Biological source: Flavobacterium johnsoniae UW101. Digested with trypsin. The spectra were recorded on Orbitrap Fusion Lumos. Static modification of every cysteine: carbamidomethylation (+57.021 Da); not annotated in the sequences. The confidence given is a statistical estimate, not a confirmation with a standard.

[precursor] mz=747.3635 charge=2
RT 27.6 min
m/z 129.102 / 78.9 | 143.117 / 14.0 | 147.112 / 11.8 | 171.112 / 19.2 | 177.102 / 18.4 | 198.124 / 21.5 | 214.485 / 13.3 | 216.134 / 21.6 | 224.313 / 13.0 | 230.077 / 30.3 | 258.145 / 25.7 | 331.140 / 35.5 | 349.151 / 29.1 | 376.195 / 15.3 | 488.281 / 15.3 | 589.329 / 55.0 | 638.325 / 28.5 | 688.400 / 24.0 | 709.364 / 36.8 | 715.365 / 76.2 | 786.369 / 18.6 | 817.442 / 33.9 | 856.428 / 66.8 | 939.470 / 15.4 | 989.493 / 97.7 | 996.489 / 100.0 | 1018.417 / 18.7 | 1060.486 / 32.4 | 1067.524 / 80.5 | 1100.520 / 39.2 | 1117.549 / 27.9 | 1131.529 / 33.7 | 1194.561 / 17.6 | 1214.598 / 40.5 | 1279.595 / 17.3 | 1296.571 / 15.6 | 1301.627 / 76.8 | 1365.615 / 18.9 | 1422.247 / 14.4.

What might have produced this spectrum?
{"KSFAGM(ox)FAYVSNR": "99%"}

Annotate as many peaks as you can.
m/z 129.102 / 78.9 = unassigned | 143.117 / 14.0 = unassigned | 147.112 / 11.8 = unassigned | 171.112 / 19.2 = unassigned | 177.102 / 18.4 = unassigned | 198.124 / 21.5 = b2-H2O | 214.485 / 13.3 = unassigned | 216.134 / 21.6 = b2 | 224.313 / 13.0 = unassigned | 230.077 / 30.3 = unassigned | 258.145 / 25.7 = unassigned | 331.140 / 35.5 = unassigned | 349.151 / 29.1 = unassigned | 376.195 / 15.3 = y3 | 488.281 / 15.3 = unassigned | 589.329 / 55.0 = unassigned | 638.325 / 28.5 = y5 | 688.400 / 24.0 = unassigned | 709.364 / 36.8 = y6 | 715.365 / 76.2 = p-CH4SO²⁺ | 786.369 / 18.6 = unassigned | 817.442 / 33.9 = unassigned | 856.428 / 66.8 = y7 | 939.470 / 15.4 = y8-CH4SO | 989.493 / 97.7 = unassigned | 996.489 / 100.0 = y9-CH4SO | 1018.417 / 18.7 = unassigned | 1060.486 / 32.4 = y9 | 1067.524 / 80.5 = y10-CH4SO | 1100.520 / 39.2 = b10-H2O | 1117.549 / 27.9 = unassigned | 1131.529 / 33.7 = y10 | 1194.561 / 17.6 = unassigned | 1214.598 / 40.5 = y11-CH4SO | 1279.595 / 17.3 = unassigned | 1296.571 / 15.6 = unassigned | 1301.627 / 76.8 = y12-CH4SO | 1365.615 / 18.9 = y12 | 1422.247 / 14.4 = unassigned.

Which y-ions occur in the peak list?
y3, y5, y6, y7, y9, y10 and y12.